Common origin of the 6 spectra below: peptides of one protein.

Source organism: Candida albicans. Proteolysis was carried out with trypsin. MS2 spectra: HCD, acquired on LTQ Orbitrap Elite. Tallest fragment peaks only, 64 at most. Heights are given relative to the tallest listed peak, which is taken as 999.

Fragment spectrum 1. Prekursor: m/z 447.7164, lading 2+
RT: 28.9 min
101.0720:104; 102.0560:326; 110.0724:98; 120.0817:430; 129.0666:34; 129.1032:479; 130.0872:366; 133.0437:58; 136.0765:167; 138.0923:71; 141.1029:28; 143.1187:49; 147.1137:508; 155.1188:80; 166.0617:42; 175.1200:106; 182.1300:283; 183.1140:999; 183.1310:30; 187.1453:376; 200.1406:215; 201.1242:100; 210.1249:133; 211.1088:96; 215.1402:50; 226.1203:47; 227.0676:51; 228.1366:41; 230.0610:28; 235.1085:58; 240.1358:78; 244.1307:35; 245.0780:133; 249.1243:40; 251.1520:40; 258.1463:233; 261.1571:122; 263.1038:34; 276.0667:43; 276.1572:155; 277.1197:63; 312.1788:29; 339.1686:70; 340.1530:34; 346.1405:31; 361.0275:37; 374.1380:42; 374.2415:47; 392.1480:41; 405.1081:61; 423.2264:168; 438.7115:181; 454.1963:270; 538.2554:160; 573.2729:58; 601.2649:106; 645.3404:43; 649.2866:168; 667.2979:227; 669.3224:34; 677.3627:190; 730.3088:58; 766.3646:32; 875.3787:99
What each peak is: y1 +K = 147.1137 | y2 +E = 276.1572 | y3 +F = 423.2264 | y4 +D = 538.2554 | y5 +E = 667.2979 | y6 +V = 766.3646 | b2 +QV = 228.1366 | y1-H2O = 129.1032 | y1-NH3 = 130.0872 | y2-H2O = 258.1463 | y5-H2O = 649.2866 | b2-H2O = 210.1249 | b2-NH3 = 211.1088 | b3-H2O = 339.1686 | b3-NH3 = 340.1530 | b4-H2O = 454.1963 | b5-H2O = 601.2649 | b6-H2O = 730.3088 | a1 = 101.0720 | a2 = 200.1406 | p-H2O++ = 438.7115 | internal ED-H2O = 227.0676 | internal DF-CO = 235.1085 | internal ED = 245.0780 | internal FE-CO = 249.1243 | internal DF = 263.1038 | internal FE = 277.1197 | internal EDF-H2O = 374.1380 | internal EDF = 392.1480 | imm. E = 102.0560 | imm. F = 120.0817
Possible sequences:
- QVEDFEK, confident

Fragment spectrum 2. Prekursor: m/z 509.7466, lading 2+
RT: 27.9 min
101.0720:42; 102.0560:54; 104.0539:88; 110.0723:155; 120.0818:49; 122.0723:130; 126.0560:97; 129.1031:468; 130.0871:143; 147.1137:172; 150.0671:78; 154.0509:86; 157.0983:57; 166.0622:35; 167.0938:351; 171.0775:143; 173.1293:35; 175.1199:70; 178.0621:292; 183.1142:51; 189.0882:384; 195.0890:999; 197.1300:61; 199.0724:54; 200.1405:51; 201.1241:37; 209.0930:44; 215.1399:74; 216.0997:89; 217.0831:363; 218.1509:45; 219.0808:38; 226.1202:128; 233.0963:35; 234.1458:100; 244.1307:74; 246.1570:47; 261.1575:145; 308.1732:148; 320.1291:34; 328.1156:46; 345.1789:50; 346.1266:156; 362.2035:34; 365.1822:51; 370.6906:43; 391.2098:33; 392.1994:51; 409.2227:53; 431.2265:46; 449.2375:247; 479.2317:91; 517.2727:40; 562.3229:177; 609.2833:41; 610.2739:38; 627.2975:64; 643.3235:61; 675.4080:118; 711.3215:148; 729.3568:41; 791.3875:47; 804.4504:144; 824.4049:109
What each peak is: y1 +K = 147.1137 | y2 +N = 261.1575 | y3 +M = 392.1994 | y4 +S = 479.2317 | y5 +M = 610.2739 | y6 +T = 711.3215 | y7 +I = 824.4049 | b2 +GH = 195.0890 | b3 +I = 308.1732 | b4 +T = 409.2227 | b6 +MS = 627.2975 | y1-H2O = 129.1031 | y1-NH3 = 130.0871 | y2-NH3 = 244.1307 | b4-H2O = 391.2098 | b6-H2O = 609.2833 | a2 = 167.0938 | internal TMS = 320.1291 | imm. M = 104.0539 | imm. H = 110.0723
Possible sequences:
- GHITMSMNK, confident

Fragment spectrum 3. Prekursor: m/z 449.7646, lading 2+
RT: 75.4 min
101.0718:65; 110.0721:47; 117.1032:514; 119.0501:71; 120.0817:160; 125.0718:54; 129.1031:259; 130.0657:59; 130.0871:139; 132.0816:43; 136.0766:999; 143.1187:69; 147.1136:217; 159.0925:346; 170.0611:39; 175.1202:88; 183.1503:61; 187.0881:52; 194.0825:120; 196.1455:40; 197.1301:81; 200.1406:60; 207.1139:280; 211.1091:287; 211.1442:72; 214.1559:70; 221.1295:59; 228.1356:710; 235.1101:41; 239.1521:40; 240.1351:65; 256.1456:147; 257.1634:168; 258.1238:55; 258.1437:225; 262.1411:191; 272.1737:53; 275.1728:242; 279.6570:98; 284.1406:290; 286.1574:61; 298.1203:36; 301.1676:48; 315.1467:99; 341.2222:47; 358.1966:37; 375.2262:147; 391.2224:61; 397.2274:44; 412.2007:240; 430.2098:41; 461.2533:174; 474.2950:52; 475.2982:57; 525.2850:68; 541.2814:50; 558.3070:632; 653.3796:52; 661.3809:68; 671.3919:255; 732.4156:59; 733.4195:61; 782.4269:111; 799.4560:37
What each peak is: y1 +K = 147.1136 | y2 +Q = 275.1728 | y3 +W = 461.2533 | y4 +P = 558.3070 | y4++ = 279.6570 | y5 +L = 671.3919 | y6 +Q = 799.4560 | b2 +VQ = 228.1356 | b3 +L = 341.2222 | y1-H2O = 129.1031 | y1-NH3 = 130.0871 | y2-H2O = 257.1634 | y2-NH3 = 258.1437 | y4-NH3 = 541.2814 | y6-NH3 = 782.4269 | b2-NH3 = 211.1091 | a2 = 200.1406 | internal LPW = 397.2274 | internal PWQ = 412.2007 | internal QLPW = 525.2850 | imm. Q = 101.0718 | imm. W = 159.0925
Possible sequences:
- VQLPWQK, confident

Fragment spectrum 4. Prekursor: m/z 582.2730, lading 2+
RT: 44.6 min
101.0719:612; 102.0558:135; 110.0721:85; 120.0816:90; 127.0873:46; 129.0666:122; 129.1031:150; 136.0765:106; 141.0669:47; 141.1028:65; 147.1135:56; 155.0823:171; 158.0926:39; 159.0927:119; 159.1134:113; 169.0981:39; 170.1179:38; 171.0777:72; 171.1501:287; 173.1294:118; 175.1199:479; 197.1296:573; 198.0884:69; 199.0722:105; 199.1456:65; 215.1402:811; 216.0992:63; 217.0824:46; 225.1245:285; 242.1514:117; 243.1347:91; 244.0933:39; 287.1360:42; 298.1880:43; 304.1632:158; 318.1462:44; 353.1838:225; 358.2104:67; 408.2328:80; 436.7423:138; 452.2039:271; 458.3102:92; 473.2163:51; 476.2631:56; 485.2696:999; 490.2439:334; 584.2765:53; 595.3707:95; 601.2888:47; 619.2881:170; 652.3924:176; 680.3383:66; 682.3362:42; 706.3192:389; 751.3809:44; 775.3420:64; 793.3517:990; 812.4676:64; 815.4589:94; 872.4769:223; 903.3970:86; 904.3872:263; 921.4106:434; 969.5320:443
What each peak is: y1 +R = 175.1199 | y2 +E = 304.1632 | y3 +W = 490.2439 | y4 +E = 619.2881 | y5 +S = 706.3192 | y6 +S = 793.3517 | y7 +Q = 921.4106 | b2 +EL = 243.1347 | y1-NH3 = 158.0926 | y2-NH3 = 287.1360 | y3-NH3 = 473.2163 | y6-H2O = 775.3420 | y7-H2O = 903.3970 | y7-NH3 = 904.3872 | y7-H2O++ = 452.2039 | b2-H2O = 225.1245 | b3-H2O = 353.1838 | a1 = 102.0558 | a2 = 215.1402 | internal QS-H2O = 198.0884 | internal SE-H2O = 199.0722 | internal QS = 216.0992 | internal SE = 217.0824 | internal LQ = 242.1514 | imm. Q = 101.0719 | imm. W = 159.0927
Possible sequences:
- ELQSSEWER, confident

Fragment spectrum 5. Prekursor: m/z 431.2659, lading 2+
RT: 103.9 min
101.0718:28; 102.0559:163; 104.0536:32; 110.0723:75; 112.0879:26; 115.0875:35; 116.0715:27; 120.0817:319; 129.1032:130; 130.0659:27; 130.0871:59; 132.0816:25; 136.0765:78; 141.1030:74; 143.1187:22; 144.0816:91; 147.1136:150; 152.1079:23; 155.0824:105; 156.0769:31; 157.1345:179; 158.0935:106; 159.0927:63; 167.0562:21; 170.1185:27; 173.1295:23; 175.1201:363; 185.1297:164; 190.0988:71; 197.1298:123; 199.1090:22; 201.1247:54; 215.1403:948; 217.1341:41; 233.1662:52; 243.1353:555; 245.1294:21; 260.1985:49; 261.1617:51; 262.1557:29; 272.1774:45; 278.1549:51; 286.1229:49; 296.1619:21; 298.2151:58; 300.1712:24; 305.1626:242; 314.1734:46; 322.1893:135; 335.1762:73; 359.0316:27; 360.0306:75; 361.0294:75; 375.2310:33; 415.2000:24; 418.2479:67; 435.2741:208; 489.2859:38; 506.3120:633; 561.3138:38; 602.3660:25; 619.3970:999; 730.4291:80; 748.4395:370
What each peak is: y1 +R = 175.1201 | y2 +F = 322.1893 | y3 +L = 435.2741 | y4 +A = 506.3120 | y5 +I = 619.3970 | y6 +E = 748.4395 | b2 +LE = 243.1353 | y1-NH3 = 158.0935 | y2-NH3 = 305.1626 | y3-NH3 = 418.2479 | y4-NH3 = 489.2859 | y5-NH3 = 602.3660 | y6-H2O = 730.4291 | a2 = 215.1403 | internal IA-CO = 157.1345 | internal IA = 185.1297 | internal LF-CO = 233.1662 | internal LF = 261.1617 | internal EIA-H2O = 296.1619 | internal IAL = 298.2151 | internal EIA = 314.1734 | imm. E = 102.0559 | imm. R-NH3 = 112.0879 | imm. F = 120.0817
Possible sequences:
- LEIALFR, confident

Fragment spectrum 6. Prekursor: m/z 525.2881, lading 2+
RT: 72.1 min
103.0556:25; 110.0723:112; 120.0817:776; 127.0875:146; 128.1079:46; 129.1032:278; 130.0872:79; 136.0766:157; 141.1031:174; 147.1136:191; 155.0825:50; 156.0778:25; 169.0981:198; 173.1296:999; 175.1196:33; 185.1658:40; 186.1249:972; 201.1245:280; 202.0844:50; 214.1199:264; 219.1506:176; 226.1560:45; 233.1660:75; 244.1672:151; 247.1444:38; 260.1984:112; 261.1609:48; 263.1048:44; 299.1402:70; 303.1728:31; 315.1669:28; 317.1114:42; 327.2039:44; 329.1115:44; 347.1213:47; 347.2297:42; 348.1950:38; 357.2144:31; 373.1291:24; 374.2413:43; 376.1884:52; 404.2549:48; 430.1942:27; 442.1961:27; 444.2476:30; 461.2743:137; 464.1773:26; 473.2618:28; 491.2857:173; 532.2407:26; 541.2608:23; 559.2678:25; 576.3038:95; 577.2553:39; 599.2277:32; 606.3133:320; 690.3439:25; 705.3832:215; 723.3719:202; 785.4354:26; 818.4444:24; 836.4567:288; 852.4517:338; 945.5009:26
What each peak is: y1 +K = 147.1136 | y2 +L = 260.1984 | y3 +N = 374.2413 | y4 +S = 461.2743 | y5 +D = 576.3038 | y6 +F = 723.3719 | y7 +L = 836.4567 | b2 +NV = 214.1199 | b3 +L = 327.2039 | y1-H2O = 129.1032 | y1-NH3 = 130.0872 | y3-NH3 = 357.2144 | y4-NH3 = 444.2476 | y7-H2O = 818.4444 | a2 = 186.1249 | internal SNL = 315.1669 | internal DSN = 317.1114 | internal LFD = 376.1884 | internal DSNL = 430.1942 | internal FDSN = 464.1773 | imm. F = 120.0817
Possible sequences:
- NVLFDSNLK, confident

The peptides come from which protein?
Small ribosomal subunit protein uS4m (CAALFM_CR04140WA, Q5A6Q6).

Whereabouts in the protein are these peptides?
GHITMSMNK (14-22), NVLFDSNLK (67-75), LEIALFR (106-112), QVEDFEK (213-219), ELQSSEWER (324-332), VQLPWQK (377-383).

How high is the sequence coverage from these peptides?
10% of the sequence (48 out of 461 residues).